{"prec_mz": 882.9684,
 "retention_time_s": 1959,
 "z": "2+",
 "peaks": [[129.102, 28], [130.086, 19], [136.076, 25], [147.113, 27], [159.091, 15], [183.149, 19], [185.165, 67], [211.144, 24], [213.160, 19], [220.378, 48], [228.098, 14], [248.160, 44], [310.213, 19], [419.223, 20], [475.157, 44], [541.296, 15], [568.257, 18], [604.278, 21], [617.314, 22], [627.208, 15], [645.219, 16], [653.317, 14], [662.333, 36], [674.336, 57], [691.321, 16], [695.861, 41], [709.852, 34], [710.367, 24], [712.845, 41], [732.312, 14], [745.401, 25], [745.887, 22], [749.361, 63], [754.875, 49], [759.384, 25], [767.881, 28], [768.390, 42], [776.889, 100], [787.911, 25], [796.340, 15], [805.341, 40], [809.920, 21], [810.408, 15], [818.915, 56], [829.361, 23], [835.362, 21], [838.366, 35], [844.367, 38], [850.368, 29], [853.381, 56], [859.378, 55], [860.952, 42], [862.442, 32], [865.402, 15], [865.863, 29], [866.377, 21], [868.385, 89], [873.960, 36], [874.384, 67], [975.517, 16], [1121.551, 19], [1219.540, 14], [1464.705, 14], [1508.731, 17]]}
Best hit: LVPLVQATFPENAVTK + a calcium ion in place of two protons (+37.947 Da) (site open)
Estimated confidence: possible, 40%
Alternatives: none in contention
Precursor neutral mass: 1763.922 Da
Ions assigned: y14(2+) (776.89); a2 (185.17); y2 (248.16); y14-H2O(2+) isotope (768.39); p-H2O(2+) (873.96); y14-H2O(2+) (767.88); y1-H2O (129.10); y1 (147.11); b2 (213.16); b3 (310.21); y1-NH3 (130.09)

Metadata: Proteolytic enzyme: trypsin. MS2 spectra: HCD, acquired on Q Exactive HF.